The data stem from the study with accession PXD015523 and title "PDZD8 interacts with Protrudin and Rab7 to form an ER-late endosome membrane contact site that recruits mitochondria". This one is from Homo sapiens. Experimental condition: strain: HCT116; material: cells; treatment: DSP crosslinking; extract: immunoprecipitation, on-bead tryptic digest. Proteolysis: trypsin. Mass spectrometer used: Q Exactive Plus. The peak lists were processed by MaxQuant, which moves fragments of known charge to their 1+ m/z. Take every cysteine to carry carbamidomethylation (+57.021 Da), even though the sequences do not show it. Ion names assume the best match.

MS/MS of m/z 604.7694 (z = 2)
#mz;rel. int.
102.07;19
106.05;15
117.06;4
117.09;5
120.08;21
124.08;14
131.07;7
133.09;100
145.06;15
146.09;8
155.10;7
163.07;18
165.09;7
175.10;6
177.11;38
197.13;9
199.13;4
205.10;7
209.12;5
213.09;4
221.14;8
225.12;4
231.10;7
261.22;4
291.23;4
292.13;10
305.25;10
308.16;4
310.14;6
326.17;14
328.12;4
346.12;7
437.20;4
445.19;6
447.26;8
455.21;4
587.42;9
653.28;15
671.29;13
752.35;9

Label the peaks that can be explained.
y1 at 106.05 | immonium F at 120.08 | y2-H2O at 145.06 | y2 at 163.07 | a2 at 197.13 | b2 at 225.12 | y3-H2O at 292.13 | b3-H2O at 308.16 | y3 at 310.14 | b3 at 326.17 | int. TED-H2O at 328.12 | int. TED at 346.12 | b4-H2O at 437.20 | int. EDTV at 445.19 | b4 at 455.21 | b6-H2O at 653.28 | b6 at 671.29 | b7-H2O at 752.35

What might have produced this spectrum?
* [-17.0265]-QITEDTVEFGS	0.99

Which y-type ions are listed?
y1, y2 and y3.